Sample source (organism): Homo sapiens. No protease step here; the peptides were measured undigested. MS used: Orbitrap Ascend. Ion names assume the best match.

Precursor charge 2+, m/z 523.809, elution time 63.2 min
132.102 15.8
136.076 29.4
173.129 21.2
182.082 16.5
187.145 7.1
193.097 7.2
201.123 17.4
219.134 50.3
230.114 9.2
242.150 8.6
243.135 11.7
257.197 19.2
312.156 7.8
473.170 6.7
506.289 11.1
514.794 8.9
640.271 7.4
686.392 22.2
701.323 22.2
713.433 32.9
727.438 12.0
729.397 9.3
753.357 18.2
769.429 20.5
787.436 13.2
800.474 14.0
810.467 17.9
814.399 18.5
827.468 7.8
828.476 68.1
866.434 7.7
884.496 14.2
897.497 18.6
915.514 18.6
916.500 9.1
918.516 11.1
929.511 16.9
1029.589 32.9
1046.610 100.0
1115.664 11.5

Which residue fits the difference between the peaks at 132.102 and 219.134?
A residue mass of 87.032, that of serine (S), matches the observed gap of 87.032.

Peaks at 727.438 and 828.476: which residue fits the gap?
Between the peaks lies a gap of 101.038, matching threonine (T), for which the residue mass is 101.048.

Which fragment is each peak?
132.102	y1
219.134	y2
918.516	y8
727.438	b6
828.476	b7
915.514	b8
201.123	y2-H2O
810.467	b7-H2O
897.497	b8-H2O
1046.610	parent

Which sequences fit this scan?
KEKIDLTSL [99%]

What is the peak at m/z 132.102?
The peak at m/z 132.102 comes from y1, that is, the last residue (L), charge 1+.

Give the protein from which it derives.
Schlafen family member 5 (SLFN5, Q08AF3), residues 243 to 251.